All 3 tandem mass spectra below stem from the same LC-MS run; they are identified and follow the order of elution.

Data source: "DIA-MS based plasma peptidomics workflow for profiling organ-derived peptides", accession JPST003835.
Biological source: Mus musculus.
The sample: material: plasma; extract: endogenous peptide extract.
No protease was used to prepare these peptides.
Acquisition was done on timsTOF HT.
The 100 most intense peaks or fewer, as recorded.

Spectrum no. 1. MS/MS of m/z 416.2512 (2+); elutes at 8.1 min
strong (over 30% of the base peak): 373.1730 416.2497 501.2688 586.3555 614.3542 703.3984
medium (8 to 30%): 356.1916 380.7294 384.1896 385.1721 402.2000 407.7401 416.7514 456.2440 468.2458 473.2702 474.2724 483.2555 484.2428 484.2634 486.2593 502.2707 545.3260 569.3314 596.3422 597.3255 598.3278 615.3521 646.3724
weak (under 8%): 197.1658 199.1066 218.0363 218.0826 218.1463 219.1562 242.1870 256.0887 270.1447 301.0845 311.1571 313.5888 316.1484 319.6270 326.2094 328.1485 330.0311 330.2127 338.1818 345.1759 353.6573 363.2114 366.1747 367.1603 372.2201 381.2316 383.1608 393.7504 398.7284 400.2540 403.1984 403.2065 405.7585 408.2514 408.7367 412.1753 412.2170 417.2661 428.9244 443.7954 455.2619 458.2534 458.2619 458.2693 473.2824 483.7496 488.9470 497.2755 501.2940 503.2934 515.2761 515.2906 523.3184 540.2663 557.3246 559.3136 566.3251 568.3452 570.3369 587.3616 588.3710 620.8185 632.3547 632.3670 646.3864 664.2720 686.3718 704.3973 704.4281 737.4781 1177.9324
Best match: KGTDVLKA
P(correct): 0.99
Peaks accounted for: 218.1463: y2; 242.1870: int(LK); 270.1447: b3-NH3; 316.1484: int(TDV); 363.2114: b7-NH3++; 373.1730: int(GTDV); 384.1896: b4-H2O; 385.1721: b4-NH3; 402.2000: b4; 403.2065: b4 13C; 407.7401: parent-NH3++; 416.2497: parent++; 416.7514: parent++ 13C; 473.2702: a5; 474.2724: a5 13C; 483.2555: b5-H2O; 484.2428: b5-NH3; 501.2688: b5; 502.2707: b5 13C; 545.3260: y5; 586.3555: a6; 587.3616: a6 13C; 596.3422: b6-H2O; 597.3255: b6-NH3; 614.3542: b6; 615.3521: b6 13C; 646.3724: y6; 686.3718: y7-NH3; 703.3984: y7; 704.3973: y7 13C

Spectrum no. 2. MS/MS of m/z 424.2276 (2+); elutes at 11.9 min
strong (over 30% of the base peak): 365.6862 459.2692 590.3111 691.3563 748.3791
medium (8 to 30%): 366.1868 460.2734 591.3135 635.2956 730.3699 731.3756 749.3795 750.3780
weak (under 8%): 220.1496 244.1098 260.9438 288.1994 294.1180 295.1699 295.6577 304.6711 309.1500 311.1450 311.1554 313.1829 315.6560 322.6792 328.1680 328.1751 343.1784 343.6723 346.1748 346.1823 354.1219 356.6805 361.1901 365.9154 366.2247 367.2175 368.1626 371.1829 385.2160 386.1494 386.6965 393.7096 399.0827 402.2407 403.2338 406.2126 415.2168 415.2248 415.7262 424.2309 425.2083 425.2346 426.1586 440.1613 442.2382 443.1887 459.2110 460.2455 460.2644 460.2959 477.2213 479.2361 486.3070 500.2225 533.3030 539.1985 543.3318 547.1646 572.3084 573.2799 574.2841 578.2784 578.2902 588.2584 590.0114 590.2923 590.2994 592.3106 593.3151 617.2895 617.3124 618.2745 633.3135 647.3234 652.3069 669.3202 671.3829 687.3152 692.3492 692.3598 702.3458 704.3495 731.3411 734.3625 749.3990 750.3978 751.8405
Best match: VGTMGNRL
P(correct): 0.99
Peaks accounted for: 288.1994: y2; 295.6577: y5++; 328.1751: int(GNR); 346.1823: y6++; 365.6862: y7-H2O++; 366.1868: y7-H2O++ 13C; 385.2160: y3-NH3; 415.2248: parent-H2O++; 415.7262: parent-H2O++ 13C; 442.2382: y4-NH3; 459.2110: int(MGNR); 459.2692: y4; 460.2734: y4 13C; 573.2799: y5-NH3; 590.3111: y5; 591.3135: y5 13C; 691.3563: y6; 692.3598: y6 13C; 730.3699: y7-H2O; 731.3756: y7-H2O 13C; 748.3791: y7; 749.3795: y7 13C; 750.3780: y7 13C2

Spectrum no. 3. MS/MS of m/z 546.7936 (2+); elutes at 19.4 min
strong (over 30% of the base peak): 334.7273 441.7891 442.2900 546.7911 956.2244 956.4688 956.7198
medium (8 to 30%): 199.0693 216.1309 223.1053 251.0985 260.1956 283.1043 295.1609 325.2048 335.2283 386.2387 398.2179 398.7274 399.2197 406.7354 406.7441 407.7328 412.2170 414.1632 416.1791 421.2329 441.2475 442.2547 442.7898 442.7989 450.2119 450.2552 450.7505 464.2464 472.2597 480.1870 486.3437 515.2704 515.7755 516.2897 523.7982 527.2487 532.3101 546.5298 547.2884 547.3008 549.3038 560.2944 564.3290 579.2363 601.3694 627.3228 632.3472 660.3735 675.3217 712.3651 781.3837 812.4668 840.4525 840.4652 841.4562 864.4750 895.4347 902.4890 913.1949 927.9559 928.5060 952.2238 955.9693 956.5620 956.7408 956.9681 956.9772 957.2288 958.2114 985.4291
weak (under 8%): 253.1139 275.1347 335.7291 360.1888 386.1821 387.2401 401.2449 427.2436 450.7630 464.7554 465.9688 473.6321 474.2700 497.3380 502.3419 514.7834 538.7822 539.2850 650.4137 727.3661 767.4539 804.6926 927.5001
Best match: KGSKLYYSF
P(correct): 0.90
Peaks accounted for: 253.1139: y2; 401.2449: b4; 412.2170: b7-NH3++; 416.1791: y3; 464.2464: b8++; 579.2363: y4; 660.3735: b6-NH3; 812.4668: a7; 840.4652: b7; 927.5001: b8